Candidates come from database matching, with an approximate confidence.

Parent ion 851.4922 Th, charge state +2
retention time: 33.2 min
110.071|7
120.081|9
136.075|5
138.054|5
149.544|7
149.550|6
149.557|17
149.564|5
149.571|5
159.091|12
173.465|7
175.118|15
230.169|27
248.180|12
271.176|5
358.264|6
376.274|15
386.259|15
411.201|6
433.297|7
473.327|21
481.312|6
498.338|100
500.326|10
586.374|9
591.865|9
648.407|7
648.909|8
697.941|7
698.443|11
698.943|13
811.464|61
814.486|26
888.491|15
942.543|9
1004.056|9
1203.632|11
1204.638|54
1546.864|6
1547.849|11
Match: (tmt)-GVISLDQFDPILR (0.99)
Modified residues: a TMT 6/10/11-plex tag on the N-terminus; Molecular formula: C75[13C]4H129N18[15N]O22; Error: +2.0 ppm; Matched intensity: 51%; From protein: dihydroorotase (CTHT_0063400, G0SED9); Protein's organism: Chaetomium thermophilum; Order not fixed by the main ion series: G1-V2, L5-D6, F8-D9, P10-L12
Peaks accounted for:
110.071|7 "unknown"
120.081|9 "imm. F"
136.075|5 "unknown"
138.054|5 "unknown"
149.544|7 "unknown"
149.550|6 "unknown"
149.557|17 "unknown"
149.564|5 "unknown"
149.571|5 "unknown"
159.091|12 "unknown"
173.465|7 "unknown"
175.118|15 "y1"
230.169|27 "whole tag"
248.180|12 "unknown"
271.176|5 "y2-NH3"
358.264|6 "a2"
376.274|15 "unknown"
386.259|15 "b2"
411.201|6 "unknown"
433.297|7 "unknown"
473.327|21 "unknown"
481.312|6 "y4-NH3"
498.338|100 "y4"
500.326|10 "unknown"
586.374|9 "b4"
591.865|9 "unknown"
648.407|7 "unknown"
648.909|8 "unknown"
697.941|7 "unknown"
698.443|11 "unknown"
698.943|13 "unknown"
811.464|61 "unknown"
814.486|26 "b6"
888.491|15 "y7"
942.543|9 "b7"
1004.056|9 "unknown"
1203.632|11 "y10"
1204.638|54 "b9"
1546.864|6 "unknown"
1547.849|11 "unknown"

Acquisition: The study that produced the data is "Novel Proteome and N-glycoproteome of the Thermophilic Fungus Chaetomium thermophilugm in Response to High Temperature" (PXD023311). Sample organism: Thermochaetoides thermophila. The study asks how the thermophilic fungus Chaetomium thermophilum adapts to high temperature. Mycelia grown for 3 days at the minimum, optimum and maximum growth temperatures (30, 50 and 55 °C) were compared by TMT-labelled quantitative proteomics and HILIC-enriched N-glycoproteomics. Recorded for this sample: strain: CGMCC 3.17990; material: mycelium; medium: CCM medium; time: 3 days growth; temperature: 30, 50 and 55 °C mixed in one TMT set; fraction: 12. The proteins were cleaved with trypsin. Instrument: Q Exactive Plus (fragmentation by HCD).